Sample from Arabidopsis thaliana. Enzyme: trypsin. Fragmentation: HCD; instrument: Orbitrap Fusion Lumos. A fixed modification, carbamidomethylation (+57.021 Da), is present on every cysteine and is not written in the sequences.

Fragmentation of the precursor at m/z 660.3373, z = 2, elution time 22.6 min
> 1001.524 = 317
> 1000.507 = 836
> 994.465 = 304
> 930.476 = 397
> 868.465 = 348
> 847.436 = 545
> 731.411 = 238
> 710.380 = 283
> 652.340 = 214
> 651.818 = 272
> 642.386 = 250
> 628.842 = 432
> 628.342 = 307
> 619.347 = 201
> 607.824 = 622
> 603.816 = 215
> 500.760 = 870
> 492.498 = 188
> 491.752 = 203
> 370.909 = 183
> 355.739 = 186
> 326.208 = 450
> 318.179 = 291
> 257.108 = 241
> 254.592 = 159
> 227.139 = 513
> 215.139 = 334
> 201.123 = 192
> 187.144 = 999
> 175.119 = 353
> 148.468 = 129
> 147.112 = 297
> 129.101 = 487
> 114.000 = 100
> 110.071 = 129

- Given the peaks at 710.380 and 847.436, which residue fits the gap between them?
  The interval measures 137.056 and matches histidine (H), residue mass 137.059.

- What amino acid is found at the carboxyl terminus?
  K = lysine.

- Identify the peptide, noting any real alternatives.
  - (ac)-ALVM(ox)HTYKGNK: highly likely, 90%

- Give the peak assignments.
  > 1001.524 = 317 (none)
> 1000.507 = 836 (none)
> 994.465 = 304 (y8)
> 930.476 = 397 (y8-CH4SO)
> 868.465 = 348 (none)
> 847.436 = 545 (y7)
> 731.411 = 238 (none)
> 710.380 = 283 (y6)
> 652.340 = 214 (none)
> 651.818 = 272 (p-NH3^2)
> 642.386 = 250 (none)
> 628.842 = 432 (p-CH4SO^2 isotope)
> 628.342 = 307 (p-CH4SO^2)
> 619.347 = 201 (none)
> 607.824 = 622 (none)
> 603.816 = 215 (y10^2)
> 500.760 = 870 (none)
> 492.498 = 188 (none)
> 491.752 = 203 (none)
> 370.909 = 183 (none)
> 355.739 = 186 (none)
> 326.208 = 450 (b3)
> 318.179 = 291 (y3)
> 257.108 = 241 (none)
> 254.592 = 159 (none)
> 227.139 = 513 (b2)
> 215.139 = 334 (none)
> 201.123 = 192 (none)
> 187.144 = 999 (none)
> 175.119 = 353 (none)
> 148.468 = 129 (none)
> 147.112 = 297 (y1)
> 129.101 = 487 (y1-H2O)
> 114.000 = 100 (none)
> 110.071 = 129 (imm. H)

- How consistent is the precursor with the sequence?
  The error is -7.8 ppm, given a calculated m/z of 660.3425.